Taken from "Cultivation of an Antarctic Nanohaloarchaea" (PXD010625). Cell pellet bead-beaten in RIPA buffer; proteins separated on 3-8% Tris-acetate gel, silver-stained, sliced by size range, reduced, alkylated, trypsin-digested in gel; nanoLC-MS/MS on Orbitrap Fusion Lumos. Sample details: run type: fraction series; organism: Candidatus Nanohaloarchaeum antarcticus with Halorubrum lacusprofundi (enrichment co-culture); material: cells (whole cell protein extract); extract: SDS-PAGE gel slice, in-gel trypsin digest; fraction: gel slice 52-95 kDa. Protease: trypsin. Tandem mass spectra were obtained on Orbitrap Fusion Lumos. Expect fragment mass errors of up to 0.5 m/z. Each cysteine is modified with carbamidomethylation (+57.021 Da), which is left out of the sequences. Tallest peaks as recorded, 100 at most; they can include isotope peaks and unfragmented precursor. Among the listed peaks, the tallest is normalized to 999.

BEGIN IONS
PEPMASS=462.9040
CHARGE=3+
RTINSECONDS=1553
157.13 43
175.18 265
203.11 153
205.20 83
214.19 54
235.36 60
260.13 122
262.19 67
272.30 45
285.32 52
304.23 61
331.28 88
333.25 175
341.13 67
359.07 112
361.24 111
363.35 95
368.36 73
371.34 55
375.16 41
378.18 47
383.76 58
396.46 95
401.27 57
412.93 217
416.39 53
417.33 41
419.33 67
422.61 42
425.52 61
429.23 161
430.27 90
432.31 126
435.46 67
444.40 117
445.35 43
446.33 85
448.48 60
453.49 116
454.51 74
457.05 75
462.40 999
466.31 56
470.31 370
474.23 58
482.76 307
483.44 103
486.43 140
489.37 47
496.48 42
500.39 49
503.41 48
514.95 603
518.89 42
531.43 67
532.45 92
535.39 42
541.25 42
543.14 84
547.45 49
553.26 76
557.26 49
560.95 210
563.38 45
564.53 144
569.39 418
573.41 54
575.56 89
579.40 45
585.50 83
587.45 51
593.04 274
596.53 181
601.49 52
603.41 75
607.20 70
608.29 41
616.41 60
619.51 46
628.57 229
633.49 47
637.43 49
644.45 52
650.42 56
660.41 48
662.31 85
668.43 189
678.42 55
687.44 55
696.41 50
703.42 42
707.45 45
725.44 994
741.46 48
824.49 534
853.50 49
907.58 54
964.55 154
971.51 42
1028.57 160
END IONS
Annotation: 725.44 (y(7)), 514.95 (y(10)^2+), 824.49 (y(8)), 569.39 (y(5)), 470.31 (y(4)), 593.04 (y(12)^2+), 175.18 (y(1)), 628.57 (y(13)^2+), 412.93 (y(8)^2+), 668.43 (y(6)), 333.25 (y(3)), 1028.57 (y(10)), 203.11 (b(2)), 564.53 (y(11)^2+), 486.43 (y(9)^2+), 260.13 (b(3)), 359.07 (b(4)), 363.35 (y(7)^2+), 662.31 (b(7)), 262.19 (y(2)), 650.42 (y(6)-H2O), 416.39 (b(5)), 157.13 (y(1)-H2O), 971.51 (y(9))
Best candidate: MAGVGM[Oxidation]VGVVHASR
Posterior probability: 0.99
Molecular formula: C57H99N19O17S2 | Monoisotopic mass: 1385.6908 Da | Mass error: -0.4 ppm | Intensity explained: 47% | Cleavages seen: 13 of 13 | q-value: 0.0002 | Stretches of unproven order: none